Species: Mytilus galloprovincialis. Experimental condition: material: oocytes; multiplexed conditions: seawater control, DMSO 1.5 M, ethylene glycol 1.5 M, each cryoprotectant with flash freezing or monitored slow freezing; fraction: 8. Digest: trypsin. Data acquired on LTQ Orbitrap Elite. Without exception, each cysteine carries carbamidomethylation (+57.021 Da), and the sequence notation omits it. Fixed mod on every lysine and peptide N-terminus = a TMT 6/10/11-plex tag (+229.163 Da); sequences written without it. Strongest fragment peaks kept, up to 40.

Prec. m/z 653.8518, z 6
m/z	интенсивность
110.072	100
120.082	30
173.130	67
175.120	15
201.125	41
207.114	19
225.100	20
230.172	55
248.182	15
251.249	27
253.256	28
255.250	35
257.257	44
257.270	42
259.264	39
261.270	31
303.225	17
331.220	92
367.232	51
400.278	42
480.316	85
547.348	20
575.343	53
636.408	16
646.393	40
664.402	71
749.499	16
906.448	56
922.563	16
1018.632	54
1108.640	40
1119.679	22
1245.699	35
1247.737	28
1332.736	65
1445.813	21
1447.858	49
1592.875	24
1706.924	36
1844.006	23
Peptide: TPFTDDITVSFSHQGVLHNFISHGEIGYKGR
ID confidence: high
Modified residues: only the fixed ones; Formula: C172[13C]8H271N45[15N]2O51; Monoisotopic mass: 3917.0266 Da; Precursor error: +10.3 ppm; Share of listed intensity explained: 55%; Source protein: VWFD domain-containing protein (MGAL_10B092382A, A0A8B6HNF8); Observed mass: 3917.067 Da; Order taken from the database: P2-F3, T4-D6, I7-L17, G24-E25, I26-G30
Assignments: immonium H = 110.072, immonium F = 120.082, TV-CO internal = 173.130, y1 = 175.120, TV internal = 201.125, SH internal = 225.100, tag ion = 230.172, a1 = 303.225, b1 = 331.220, a2 = 400.278, a3 = 547.348, b3 = 575.343, b6 = 906.448, y6 = 922.563, y8 = 1108.640, y9 = 1245.699, y10 = 1332.736, y11 = 1445.813, y12 = 1592.875, y13 = 1706.924, y14 = 1844.006
Probably co-isolated: HLPSIEGSLSLQTPFEKLR (4+), giving b2 = 480.316, b4 = 664.402, y6 = 1018.632, y7 = 1119.679, y8 = 1247.737, y10 = 1447.858